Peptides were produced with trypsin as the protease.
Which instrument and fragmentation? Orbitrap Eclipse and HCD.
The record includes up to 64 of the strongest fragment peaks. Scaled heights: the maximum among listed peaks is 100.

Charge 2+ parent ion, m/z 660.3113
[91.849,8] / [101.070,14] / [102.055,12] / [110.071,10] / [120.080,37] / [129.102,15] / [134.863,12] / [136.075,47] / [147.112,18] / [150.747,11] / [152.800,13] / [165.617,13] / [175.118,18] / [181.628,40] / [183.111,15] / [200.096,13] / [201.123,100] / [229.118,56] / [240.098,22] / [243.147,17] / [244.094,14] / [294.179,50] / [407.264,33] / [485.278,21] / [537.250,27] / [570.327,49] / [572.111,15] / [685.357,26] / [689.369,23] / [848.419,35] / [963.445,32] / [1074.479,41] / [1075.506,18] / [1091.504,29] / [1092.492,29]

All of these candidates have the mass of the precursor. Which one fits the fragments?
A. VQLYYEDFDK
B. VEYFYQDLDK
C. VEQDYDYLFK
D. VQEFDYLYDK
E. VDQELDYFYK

C.

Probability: 0.99
Ion assignments:
mz,ion
101.070,imm(Q)
102.055,imm(E)
120.080,imm(F)
129.102,y1-18
136.075,imm(Y)
147.112,y1
201.123,a2
229.118,b2
244.094,internal-QD
294.179,y2
407.264,y3
537.250,y8-18(2+)
570.327,y4
685.357,y5
848.419,y6
963.445,y7
1074.479,y8-17
1091.504,y8